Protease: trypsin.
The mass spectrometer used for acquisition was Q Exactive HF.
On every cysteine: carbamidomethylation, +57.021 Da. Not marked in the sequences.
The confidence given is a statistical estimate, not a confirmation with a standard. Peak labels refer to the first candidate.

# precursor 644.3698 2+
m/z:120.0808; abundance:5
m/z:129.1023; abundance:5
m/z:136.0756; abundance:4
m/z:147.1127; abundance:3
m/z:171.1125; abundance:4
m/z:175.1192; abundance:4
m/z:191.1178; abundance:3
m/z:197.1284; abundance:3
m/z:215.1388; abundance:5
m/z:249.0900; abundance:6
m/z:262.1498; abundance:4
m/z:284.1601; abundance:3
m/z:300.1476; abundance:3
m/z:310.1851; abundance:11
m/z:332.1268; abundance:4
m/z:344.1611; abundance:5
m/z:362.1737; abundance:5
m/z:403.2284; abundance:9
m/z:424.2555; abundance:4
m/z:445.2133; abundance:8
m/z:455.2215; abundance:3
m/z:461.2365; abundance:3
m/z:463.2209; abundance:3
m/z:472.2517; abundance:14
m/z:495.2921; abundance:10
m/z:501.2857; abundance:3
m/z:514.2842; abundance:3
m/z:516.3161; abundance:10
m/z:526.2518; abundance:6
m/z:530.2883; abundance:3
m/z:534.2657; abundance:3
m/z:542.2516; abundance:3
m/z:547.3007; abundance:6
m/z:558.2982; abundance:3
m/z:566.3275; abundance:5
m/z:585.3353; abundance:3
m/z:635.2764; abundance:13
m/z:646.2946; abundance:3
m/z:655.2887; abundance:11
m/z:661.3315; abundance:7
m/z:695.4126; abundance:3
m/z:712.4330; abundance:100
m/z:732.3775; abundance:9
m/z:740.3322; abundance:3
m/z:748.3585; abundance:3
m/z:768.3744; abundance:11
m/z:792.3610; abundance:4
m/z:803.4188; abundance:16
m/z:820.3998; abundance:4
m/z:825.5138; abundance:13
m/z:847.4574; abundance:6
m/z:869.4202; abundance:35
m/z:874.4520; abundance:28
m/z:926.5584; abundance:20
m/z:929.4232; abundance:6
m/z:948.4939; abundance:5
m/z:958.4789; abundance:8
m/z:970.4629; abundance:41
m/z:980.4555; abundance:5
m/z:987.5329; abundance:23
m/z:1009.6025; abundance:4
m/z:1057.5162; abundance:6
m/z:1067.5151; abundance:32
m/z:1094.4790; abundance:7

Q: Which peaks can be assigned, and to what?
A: y1 +K at 147.1127, y4 +NAA at 403.2284, y5 +I at 516.3161, y7 +PV at 712.4330, y8 +L at 825.5138, y9 +T at 926.5584, b2 +IT at 215.1388, b3 +M(+15.99) at 362.1737, b4 +T at 463.2209, y1-H2O at 129.1023, y7-NH3 at 695.4126, y10-CH4SO at 1009.6025, b2-H2O at 197.1284, b3-H2O at 344.1611, b4-H2O at 445.2133, b5-H2O at 558.2982, PVIN internal at 424.2555, PVINA internal at 495.2921, PVINAA internal at 566.3275

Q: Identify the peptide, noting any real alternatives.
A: ITM(+15.99)TLPVINAAK
Assignment confidence: high

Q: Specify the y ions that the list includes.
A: y1, y4, y5, y7, y8 and y9.

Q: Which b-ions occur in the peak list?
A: b2, b3 and b4.